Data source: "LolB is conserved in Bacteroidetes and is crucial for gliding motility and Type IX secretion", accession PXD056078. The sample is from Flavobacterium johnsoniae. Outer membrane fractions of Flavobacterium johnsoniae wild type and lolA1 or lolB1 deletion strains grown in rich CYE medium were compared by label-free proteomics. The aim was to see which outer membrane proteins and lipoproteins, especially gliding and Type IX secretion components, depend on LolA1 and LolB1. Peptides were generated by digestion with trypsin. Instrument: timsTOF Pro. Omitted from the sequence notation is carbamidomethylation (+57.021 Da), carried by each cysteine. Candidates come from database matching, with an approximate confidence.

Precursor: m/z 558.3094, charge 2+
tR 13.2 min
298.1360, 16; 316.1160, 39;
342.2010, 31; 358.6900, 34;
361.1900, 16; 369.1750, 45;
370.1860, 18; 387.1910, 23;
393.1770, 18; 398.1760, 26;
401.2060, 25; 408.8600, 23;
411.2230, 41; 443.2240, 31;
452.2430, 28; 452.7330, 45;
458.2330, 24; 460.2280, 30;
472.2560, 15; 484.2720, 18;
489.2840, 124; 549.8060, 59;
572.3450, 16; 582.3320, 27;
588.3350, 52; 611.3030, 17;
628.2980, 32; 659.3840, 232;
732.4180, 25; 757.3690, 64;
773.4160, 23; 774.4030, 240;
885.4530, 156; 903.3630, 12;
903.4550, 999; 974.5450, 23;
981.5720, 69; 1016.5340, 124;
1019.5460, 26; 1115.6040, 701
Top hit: VIEDAVGREK [99%]
Molecular formula: C47H82N14O17
Theoretical neutral mass: 1114.5982 Da
Precursor error: +5.4 ppm
Share of listed intensity explained: 78%
Bonds covered: 6 of 9
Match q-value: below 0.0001
Precursor neutral mass: 1114.604 Da
Ion assignments:
ion	m/z
b3	342.2010
y8-H2O²⁺	443.2240
y4-NH3	472.2560
y4	489.2840
y5	588.3350
y6	659.3840
y7-NH3	757.3690
y7	774.4030
y8-H2O	885.4530
y8	903.4550
y9	1016.5340
precursor	1115.6040